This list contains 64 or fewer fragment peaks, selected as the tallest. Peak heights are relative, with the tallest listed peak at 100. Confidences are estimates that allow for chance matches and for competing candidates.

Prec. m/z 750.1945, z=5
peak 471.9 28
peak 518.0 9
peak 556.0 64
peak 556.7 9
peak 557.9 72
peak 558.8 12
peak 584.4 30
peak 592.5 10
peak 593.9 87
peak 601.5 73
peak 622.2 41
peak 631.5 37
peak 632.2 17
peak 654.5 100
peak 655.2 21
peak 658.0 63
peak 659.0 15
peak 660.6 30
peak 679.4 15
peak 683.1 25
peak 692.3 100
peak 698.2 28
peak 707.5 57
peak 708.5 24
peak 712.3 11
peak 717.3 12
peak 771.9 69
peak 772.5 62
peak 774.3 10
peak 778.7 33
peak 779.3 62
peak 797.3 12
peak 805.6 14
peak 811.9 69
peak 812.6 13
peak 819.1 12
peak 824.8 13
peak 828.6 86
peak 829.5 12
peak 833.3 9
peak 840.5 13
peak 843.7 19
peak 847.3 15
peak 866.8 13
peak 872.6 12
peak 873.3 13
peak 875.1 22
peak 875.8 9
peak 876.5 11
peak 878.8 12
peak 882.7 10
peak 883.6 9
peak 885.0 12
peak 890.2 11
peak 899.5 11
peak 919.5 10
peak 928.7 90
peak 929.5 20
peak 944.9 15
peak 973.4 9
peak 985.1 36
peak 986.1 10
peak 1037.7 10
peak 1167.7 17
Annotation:
- y10^2, 557.9
- y11^2, 601.5
- b10^2, 622.2
- b16^3, 631.5
- y12^2, 658.0
- b17^3, 660.6
- b11^2, 679.4
- b21^3, 811.9
- y15^2, 828.6
- b14^2, 833.3
- b7-18, 840.5
- y16^2, 885.0
- b15^2, 890.2
- y17^2, 928.7
- b8, 973.4
- y18^2, 985.1
Leading candidate: HISDLYEDLRDGHNLISLLEVLSGDSLPREKGR
Posterior probability: 99%
Next best: -
Elemental formula: C162H264N48O54
Share of listed intensity explained: 36%
Cleavages seen: 11 of 32
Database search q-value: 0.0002
Measured neutral mass: 3745.936 Da

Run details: The material is from Homo sapiens. Recorded for this sample: material: cancer cells. Protease for the digest: trypsin. Setup: LTQ Orbitrap Velos, CID. Fragments were measured at unit resolution, so match them within 0.5 m/z.